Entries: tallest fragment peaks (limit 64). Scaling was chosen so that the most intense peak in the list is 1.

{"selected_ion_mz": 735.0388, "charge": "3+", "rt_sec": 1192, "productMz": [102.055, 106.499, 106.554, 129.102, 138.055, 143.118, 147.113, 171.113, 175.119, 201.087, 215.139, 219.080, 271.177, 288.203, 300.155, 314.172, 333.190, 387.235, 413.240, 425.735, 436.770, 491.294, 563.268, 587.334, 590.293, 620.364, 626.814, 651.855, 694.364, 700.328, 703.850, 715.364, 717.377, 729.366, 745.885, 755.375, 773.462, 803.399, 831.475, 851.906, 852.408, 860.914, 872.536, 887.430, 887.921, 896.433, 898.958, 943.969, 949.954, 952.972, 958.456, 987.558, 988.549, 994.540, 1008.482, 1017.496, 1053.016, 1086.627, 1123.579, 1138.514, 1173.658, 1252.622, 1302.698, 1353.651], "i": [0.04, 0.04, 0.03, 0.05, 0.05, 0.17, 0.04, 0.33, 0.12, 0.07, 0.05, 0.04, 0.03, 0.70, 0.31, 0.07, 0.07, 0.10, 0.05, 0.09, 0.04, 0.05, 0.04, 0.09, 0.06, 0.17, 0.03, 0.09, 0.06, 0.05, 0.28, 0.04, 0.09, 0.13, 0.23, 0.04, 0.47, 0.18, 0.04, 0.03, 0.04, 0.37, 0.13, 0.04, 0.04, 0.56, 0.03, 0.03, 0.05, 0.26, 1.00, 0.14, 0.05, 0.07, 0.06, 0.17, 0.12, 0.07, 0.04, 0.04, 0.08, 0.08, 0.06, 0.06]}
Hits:
1. SYREQISFVQDRPGHDLR: 90%
Formula: C95H147N31O30
Theoretical neutral mass: 2202.0930 Da
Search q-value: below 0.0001
Protein's organism: Akkermansia muciniphila
Precursor neutral mass: 2202.095 Da
Peak labels:
| m/z | ion |
|---|---|
| 102.06 | Imm-E |
| 175.12 | y1 |
| 271.18 | y2-NH3 |
| 288.20 | y2 |
| 425.74 | y7^2 |
| 694.36 | y6 |
| 729.37 | precursor-NH3^3 |
| 755.38 | b12^2 |
| 898.96 | y15^2 |
| 958.46 | b16^2 |
| 1353.65 | b11 |
Another precursor seems to contribute: VAELADDGMESVDVPGKKTSR (3+), giving b2 171.11, b3 300.16, b4 413.24, y4 491.29, y7 773.46, y8 872.54, y9 987.56, y10 1086.63, y11 1173.66, y12 1302.70

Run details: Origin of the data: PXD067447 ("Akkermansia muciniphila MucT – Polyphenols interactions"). Species sampled: Akkermansia muciniphila ATCC BAA-835. The sample: strain: MucT (ATCC BAA-835); material: cells; medium: basal medium; treatment: vehicle control; time: 21 h. The protease used was trypsin. Instrument = Orbitrap Exploris 480; fragmentation = HCD.